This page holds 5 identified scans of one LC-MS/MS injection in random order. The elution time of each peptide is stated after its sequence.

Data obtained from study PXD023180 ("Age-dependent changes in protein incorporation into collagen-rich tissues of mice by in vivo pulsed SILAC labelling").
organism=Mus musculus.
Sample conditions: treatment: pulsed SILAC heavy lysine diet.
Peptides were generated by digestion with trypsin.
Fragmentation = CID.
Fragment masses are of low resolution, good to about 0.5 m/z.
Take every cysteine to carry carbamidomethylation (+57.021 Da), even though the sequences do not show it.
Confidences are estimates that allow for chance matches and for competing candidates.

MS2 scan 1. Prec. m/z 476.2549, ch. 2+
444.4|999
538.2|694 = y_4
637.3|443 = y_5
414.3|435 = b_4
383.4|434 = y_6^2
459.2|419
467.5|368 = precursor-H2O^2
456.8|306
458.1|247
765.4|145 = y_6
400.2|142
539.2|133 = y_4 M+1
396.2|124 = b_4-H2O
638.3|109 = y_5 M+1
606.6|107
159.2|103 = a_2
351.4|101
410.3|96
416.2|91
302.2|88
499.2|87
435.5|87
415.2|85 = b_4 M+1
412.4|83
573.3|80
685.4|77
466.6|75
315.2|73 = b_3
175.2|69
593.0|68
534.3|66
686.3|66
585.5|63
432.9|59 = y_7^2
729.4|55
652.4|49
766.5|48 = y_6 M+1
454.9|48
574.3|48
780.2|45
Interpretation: SVKVPM[Oxidation]M[Oxidation]K (very high)
Elution time: 21.5 minutes

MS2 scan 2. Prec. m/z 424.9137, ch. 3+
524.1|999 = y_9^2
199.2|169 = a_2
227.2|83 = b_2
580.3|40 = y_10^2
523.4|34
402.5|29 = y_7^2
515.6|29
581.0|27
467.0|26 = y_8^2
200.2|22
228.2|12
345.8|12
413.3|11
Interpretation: LINELSTQKAR (very high)
Elution time: 26.9 minutes

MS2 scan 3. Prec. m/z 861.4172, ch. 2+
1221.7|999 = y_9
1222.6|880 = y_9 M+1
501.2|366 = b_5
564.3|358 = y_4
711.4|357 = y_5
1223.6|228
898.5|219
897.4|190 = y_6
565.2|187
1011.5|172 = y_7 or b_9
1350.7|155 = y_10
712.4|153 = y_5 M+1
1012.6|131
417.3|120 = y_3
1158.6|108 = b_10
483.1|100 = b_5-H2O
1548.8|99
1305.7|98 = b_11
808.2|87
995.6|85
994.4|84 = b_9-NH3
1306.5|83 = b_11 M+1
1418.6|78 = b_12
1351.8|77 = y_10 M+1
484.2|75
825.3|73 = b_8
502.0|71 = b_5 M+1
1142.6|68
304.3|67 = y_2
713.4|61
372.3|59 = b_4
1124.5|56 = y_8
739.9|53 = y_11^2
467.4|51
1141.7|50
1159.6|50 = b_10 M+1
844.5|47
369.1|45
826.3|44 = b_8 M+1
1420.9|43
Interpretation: GADQEPLNWFFIER (very high)
Elution time: 65.9 minutes

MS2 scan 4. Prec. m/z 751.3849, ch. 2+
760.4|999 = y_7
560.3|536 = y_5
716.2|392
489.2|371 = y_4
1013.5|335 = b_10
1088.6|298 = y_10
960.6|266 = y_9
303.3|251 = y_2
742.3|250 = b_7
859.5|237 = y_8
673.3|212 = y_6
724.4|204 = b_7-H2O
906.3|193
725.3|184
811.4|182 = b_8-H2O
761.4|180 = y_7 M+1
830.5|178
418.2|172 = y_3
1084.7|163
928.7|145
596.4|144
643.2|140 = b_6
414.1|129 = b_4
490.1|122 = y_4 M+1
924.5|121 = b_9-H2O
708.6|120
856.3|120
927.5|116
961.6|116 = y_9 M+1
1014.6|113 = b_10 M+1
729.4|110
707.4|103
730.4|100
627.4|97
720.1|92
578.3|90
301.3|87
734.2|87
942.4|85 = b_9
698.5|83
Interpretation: DGQLQTVSLAADQR (very high)
Elution time: 40.9 minutes

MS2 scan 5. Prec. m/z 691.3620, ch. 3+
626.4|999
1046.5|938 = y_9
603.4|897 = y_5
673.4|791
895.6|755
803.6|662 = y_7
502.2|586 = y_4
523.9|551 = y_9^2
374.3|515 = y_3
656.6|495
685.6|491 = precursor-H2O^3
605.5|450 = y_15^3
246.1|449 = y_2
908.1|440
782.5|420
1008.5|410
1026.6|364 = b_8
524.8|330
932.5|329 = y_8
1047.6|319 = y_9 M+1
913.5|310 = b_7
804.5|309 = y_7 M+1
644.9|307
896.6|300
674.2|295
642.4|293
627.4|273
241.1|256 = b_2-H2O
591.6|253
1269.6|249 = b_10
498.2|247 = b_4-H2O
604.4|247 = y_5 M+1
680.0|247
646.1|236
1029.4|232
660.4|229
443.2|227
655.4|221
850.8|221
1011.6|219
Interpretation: EEEQQRLINELSTQKAR (very high)
Elution time: 35.9 minutes